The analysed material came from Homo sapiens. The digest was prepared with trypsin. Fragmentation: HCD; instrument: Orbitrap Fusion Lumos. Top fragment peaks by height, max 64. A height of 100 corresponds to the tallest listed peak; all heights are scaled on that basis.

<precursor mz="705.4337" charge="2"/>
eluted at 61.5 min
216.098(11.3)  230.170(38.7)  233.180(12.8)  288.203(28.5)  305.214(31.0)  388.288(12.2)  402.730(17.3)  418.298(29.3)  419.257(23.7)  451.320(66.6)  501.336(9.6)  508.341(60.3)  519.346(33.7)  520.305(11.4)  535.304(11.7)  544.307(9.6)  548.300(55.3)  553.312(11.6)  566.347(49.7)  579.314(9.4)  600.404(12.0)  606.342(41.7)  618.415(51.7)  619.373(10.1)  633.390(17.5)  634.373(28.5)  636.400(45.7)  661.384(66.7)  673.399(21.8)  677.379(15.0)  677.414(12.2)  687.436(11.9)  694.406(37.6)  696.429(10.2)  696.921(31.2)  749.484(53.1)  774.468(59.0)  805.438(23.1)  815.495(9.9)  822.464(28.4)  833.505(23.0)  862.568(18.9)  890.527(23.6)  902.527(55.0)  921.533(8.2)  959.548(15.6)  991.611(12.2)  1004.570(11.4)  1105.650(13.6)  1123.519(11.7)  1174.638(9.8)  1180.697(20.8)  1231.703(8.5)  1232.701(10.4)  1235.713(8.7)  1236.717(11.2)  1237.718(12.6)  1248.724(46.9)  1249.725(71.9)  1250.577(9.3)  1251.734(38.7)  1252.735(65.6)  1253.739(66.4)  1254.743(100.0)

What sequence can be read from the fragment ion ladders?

Charge 2+ and m/z 705.4337 put the neutral mass of the precursor at 1408.853 Da.

For the y series, read from the C-terminus and start from water plus a proton (19.018):
y1 451.320: +432.302 = K(+304.21)
y2 508.341: +57.021 = G
y3 636.400: +128.059 = Q
y4 749.484: +113.084 = L/I
y5 862.568: +113.084 = L/I
y6 991.611: +129.043 = E
The last y ion falls 418.25 short of MH+, which corresponds to N with the terminal +304.21

b ladder, read from the N-terminal end, beginning with a proton (1.007):
b1 419.257: +418.250 = N with the terminal +304.21
b2 548.300: +129.043 = E
b3 661.384: +113.084 = L/I
b4 774.468: +113.084 = L/I
b5 902.527: +128.059 = Q
b6 959.548: +57.021 = G
Mass difference, last b ion to MH+ minus H2O: 432.30 = K(+304.21)

The sequence assigned to this spectrum is (tmtpro)-NEILQGK(tmtpro), and its computed mass is 1408.854 Da. The ladders do not distinguish L from I.

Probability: 0.99
Interpreted peaks: intact tag 305.21, b1 419.26, y1 451.32, y2 508.34, a2 520.31, b2 548.30, y3-NH3 619.37, a3 633.39, y3 636.40, b3 661.38, parent-H2O²⁺ 696.43, parent-NH3²⁺ 696.92, y4 749.48, b4 774.47, y5 862.57, b5 902.53, b6 959.55, y6 991.61